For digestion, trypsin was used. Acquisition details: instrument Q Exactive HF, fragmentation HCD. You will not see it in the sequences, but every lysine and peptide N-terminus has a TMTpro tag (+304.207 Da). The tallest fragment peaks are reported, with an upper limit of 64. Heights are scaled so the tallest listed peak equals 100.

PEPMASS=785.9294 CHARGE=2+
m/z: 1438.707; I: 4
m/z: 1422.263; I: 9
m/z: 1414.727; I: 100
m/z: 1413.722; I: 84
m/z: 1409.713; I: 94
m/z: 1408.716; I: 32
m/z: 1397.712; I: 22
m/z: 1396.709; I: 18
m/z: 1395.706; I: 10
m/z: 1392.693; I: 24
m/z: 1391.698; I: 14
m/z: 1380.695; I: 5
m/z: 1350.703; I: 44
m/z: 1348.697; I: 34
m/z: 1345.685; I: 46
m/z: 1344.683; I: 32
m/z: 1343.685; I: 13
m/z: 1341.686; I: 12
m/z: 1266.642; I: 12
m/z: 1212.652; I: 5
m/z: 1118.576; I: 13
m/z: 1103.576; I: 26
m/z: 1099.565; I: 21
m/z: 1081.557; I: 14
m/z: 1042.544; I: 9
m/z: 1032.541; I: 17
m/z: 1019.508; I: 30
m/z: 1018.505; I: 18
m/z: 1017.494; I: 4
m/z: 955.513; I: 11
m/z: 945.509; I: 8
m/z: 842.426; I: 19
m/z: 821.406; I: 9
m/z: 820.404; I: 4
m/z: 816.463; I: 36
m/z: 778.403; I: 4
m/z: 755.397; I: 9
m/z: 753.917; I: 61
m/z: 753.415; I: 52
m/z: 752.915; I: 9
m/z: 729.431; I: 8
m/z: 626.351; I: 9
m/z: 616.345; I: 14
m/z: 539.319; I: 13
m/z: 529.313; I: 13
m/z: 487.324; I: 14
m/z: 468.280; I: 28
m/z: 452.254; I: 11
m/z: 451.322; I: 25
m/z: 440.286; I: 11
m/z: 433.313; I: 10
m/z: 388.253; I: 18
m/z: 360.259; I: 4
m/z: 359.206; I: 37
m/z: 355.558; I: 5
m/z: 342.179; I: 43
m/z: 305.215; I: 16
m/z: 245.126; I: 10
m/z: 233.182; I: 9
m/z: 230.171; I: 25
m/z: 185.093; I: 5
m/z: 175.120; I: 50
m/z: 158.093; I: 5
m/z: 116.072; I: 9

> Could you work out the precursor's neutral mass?
Computed: 1569.844 Da. Method: (m/z − 1.00728) × 2.

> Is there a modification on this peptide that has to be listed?
No, there is none to report.

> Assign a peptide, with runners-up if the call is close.
YASESISGIPSR
Estimated confidence: secure
Also possible: n/a

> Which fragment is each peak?
y1-NH3 (158.093) | y1 (175.120) | y2-NH3 (245.126) | intact tag (305.215) | y3-NH3 (342.179) | y3 (359.206) | a1 (440.286) | b1 (468.280) | y5 (529.313) | b2 (539.319) | y6 (616.345) | b3 (626.351) | y7 (729.431) | b4 (755.397) | y8 (816.463) | b5 (842.426) | y9 (945.509) | b6 (955.513) | y10 (1032.541) | b7 (1042.544) | b8-H2O (1081.557) | b8 (1099.565) | y11 (1103.576) | b9 (1212.652)

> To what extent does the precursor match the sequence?
The m/z calculates to 785.9234, so the error is +7.6 ppm.

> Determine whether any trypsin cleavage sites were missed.
The peptide contains none.

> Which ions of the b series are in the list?
b1, b2, b3, b4, b5, b6, b7, b8 and b9.